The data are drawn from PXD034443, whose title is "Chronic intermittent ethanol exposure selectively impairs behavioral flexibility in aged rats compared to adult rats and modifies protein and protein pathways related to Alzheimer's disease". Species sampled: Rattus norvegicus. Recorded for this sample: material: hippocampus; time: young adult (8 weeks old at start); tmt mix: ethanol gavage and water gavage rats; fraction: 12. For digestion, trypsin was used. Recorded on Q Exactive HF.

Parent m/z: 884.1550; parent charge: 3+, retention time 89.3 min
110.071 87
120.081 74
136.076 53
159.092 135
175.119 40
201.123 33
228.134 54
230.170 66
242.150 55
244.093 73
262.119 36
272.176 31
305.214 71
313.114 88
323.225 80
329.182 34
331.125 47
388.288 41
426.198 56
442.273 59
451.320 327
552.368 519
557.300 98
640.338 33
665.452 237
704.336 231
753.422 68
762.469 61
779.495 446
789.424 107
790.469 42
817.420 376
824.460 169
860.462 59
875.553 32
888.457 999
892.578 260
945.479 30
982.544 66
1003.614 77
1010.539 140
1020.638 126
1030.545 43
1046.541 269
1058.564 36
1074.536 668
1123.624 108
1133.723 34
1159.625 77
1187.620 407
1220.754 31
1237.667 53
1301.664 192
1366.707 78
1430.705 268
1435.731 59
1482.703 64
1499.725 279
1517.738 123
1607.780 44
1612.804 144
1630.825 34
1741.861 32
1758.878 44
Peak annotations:
- 451.320: y1
- 552.368: y2
- 665.452: y3
- 779.495: y4
- 892.578: y5
- 1020.638: y6
- 1133.723: y7
- 1220.754: y8
- 442.273: b1
- 557.300: b2
- 704.336: b3
- 817.420: b4
- 888.457: b5
- 1074.536: b6
- 1187.620: b7
- 1301.664: b8
- 1430.705: b9
- 1517.738: b10
- 1630.825: b11
- 1758.878: b12
- 762.469: y4-NH3
- 875.553: y5-NH3
- 1003.614: y6-NH3
- 640.338: b3-CH4SO
- 753.422: b4-CH4SO
- 824.460: b5-CH4SO
- 1010.539: b6-CH4SO
- 1123.624: b7-CH4SO
- 1237.667: b8-CH4SO
- 1366.707: b9-CH4SO
- 1499.725: b10-H2O
- 1612.804: b11-H2O
- 1741.861: b12-NH3
- 789.424: a4
- 860.462: a5
- 1046.541: a6
- 1159.625: a7
- 201.123: int(SL)
- 228.134: int(IN)
- 242.150: int(LQ)
- 244.093: int(NE)
- 313.114: int(NES-H2O)
- 329.182: int(SLQ)
- 331.125: int(NES)
- 110.071: immonium H
- 159.092: immonium W
- 305.214: whole tag
Putative peptide: [TMTpro]-HDM[Oxidation]LAWINESLQLNLTK[TMTpro]
Confidence: 0.99
Lower-ranked matches: none found
Modifications: a TMTpro tag on the N-terminus, oxidation on M3 and a TMTpro tag on K17; Calculated monoisotopic mass: 2649.4446 Da; Mass error: -0.5 ppm; Intensity explained: 90%; Cleavages seen: 16 of 16; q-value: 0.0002; Precursor neutral mass: 2649.443 Da; Order not fixed by the main ion series: none